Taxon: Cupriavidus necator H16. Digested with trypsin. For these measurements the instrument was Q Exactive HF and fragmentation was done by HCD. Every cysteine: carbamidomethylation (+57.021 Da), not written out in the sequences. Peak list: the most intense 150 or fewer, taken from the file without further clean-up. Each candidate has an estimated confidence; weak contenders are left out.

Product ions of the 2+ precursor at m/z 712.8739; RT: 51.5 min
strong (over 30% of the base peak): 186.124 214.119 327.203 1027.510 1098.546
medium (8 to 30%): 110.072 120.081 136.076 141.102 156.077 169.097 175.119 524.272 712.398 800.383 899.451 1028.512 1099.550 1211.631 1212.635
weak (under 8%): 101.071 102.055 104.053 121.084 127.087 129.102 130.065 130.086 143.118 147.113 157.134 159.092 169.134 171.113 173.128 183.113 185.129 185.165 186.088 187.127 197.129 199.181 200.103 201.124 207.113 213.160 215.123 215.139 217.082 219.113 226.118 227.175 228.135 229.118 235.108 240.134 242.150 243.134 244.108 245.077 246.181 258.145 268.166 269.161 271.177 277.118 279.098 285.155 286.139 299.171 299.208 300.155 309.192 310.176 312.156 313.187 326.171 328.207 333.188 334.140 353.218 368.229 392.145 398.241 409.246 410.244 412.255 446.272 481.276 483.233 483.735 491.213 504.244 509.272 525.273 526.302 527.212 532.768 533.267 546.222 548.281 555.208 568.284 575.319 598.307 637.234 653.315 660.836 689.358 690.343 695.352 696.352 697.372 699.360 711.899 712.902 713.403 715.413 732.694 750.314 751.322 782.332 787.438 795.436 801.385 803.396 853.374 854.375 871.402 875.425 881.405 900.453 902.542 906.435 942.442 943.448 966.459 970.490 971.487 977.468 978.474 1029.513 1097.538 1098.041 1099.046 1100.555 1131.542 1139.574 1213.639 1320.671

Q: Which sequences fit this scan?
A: NVLAGAVFEDYVK
Confidence: confident

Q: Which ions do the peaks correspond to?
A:
102.055 → imm. E
120.081 → imm. F
121.084 → imm. F M+1
129.102 → y1-H2O
130.086 → y1-NH3
136.076 → imm. Y
143.118 → int(AV-CO)
147.113 → y1
157.134 → int(LA-CO)
171.113 → int(AV)
185.129 → int(LA)
185.165 → int(VL-CO)
186.124 → a2
187.127 → a2 M+1
200.103 → int(AGA)
213.160 → int(VL)
214.119 → b2
215.123 → b2 M+1
217.082 → int(ED-CO)
228.135 → int(GAV)
242.150 → int(LAG)
245.077 → int(ED)
246.181 → y2
277.118 → int(FE)
279.098 → int(DY)
299.171 → int(AGAV)
299.208 → a3
309.192 → b3-H2O
310.176 → b3-NH3
313.187 → int(LAGA)
327.203 → b3
328.207 → b3 M+1
392.145 → int(FED)
398.241 → b4
409.246 → y3
491.213 → int(VFED)
509.272 → b6-NH3
524.272 → y4
525.273 → y4 M+1
526.302 → b6
555.208 → int(FEDY)
653.315 → y5
800.383 → y6
801.385 → y6 M+1
899.451 → y7
900.453 → y7 M+1
970.490 → y8
971.487 → y8 M+1
1027.510 → y9
1028.512 → y9 M+1
1029.513 → y9 M+2
1098.546 → y10
1099.550 → y10 M+1
1100.555 → y10 M+2
1211.631 → y11
1212.635 → y11 M+1
1213.639 → y11 M+2

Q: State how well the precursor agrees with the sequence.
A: Theory gives m/z 712.8746; the error is then -1.0 ppm.

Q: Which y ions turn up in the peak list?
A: y1, y2, y3, y4, y5, y6, y7, y8, y9, y10 and y11.